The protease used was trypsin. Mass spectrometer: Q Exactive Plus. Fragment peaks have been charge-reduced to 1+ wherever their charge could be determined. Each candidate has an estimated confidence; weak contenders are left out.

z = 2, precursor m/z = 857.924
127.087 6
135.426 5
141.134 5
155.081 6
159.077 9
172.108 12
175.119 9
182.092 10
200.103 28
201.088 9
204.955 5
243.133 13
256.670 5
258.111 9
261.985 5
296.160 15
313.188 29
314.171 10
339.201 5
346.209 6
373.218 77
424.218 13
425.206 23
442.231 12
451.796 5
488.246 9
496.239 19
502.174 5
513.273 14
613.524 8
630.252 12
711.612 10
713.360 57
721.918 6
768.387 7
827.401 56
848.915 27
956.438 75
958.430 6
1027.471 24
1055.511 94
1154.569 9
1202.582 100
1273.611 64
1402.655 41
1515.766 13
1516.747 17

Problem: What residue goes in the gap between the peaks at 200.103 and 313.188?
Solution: For a gap of 113.085, the match is leucine or isoleucine (L/I), with residue mass 113.084.

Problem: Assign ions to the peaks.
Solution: a2 (172.108); y1 (175.119); b2-H2O (182.092); b2 (200.103); EA internal (201.088); LE internal (243.133); b3-NH3 (296.160); b3 (313.188); ALE internal (314.171); y3 (373.218); b4-H2O (424.218); b4-NH3 (425.206); b4 (442.231); y4 (488.246); b5-NH3 (496.239); b5 (513.273); y6 (713.360); y7 (827.401); precursor-H2O^2 (848.915); y8 (956.438); y9 (1055.511); y10 (1202.582); y11 (1273.611); y12 (1402.655)

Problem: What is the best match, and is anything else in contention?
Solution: QALEAFVENPQDPTR
Confidence: 0.99
Other possibilities: none in contention

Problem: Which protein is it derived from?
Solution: Chemotaxis protein CheA (chpA, O87001), residues 31 to 45 (other genes whose proteins hold it: 11).

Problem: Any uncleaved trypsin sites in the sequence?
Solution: No.